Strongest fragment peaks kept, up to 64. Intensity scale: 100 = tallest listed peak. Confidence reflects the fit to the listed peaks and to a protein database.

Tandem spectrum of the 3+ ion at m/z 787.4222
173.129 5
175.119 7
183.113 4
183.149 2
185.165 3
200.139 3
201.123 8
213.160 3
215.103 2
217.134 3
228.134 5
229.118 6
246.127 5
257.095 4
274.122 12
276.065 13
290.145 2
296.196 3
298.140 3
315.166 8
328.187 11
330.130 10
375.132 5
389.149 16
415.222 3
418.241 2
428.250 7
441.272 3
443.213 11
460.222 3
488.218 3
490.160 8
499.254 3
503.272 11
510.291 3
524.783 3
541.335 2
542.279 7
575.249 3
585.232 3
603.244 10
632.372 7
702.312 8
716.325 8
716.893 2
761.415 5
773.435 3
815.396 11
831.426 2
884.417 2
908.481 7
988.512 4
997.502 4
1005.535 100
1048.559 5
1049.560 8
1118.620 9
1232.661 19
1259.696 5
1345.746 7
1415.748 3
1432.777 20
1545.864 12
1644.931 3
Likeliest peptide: IC(+57.02)DVDLVISLNIPFETLKDR
Probability correct: 0.99
Calculated mass: 2359.2457 Da | Precursor mass error: -0.4 ppm | Share of listed intensity explained: 86% | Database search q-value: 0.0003 | Protein: Adenylate kinase 4, mitochondrial (Ak4, Q9WUS0) | Position in protein: 103-122 | Observed mass: 2359.245 Da
Fragment ions: int(IS-CO) at 173.129; y1 at 175.119; int(IS-H2O) at 183.113; int(LV-CO) at 185.165; int(LN-CO) at 200.139; int(IS) at 201.123; int(LV) at 213.160; int(DV) at 215.103; int(LN) at 228.134; int(DL) at 229.118; a2 at 246.127; b2 at 274.122; int(C(+57.02)D) at 276.065; y2 at 290.145; int(SLN) at 315.166; int(VDL) at 328.187; int(DVD) at 330.130; int(C(+57.02)DV) at 375.132; b3 at 389.149; y3 at 418.241; int(ISLN) at 428.250; int(DLVI) at 441.272; int(DVDL) at 443.213; a4 at 460.222; b4 at 488.218; int(C(+57.02)DVD) at 490.160; y8(2+) at 503.272; a5 at 575.249; b5-H2O at 585.232; b5 at 603.244; y5 at 632.372; b6 at 716.325; y12(2+) at 716.893; y6 at 761.415; y13(2+) at 773.435; b7 at 815.396; y7 at 908.481; y8-NH3 at 988.512; b9-H2O at 997.502; y8 at 1005.535; y9 at 1118.620; y10 at 1232.661; y11 at 1345.746; y12-NH3 at 1415.748; y12 at 1432.777; y13 at 1545.864; y14 at 1644.931

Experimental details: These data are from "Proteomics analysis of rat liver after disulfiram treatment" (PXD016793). The sample was prepared from Rattus norvegicus. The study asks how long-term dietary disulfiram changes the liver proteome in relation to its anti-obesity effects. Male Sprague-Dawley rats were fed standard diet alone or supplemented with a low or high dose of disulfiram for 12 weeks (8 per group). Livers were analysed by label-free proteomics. The sample: strain: Sprague-Dawley; material: liver; treatment: disulfiram; dose: 100 mg/kg body weight; medium: standard diet; time: 12 weeks. Digestion enzyme: trypsin. Instrument used: Q Exactive. Fragmentation used: HCD.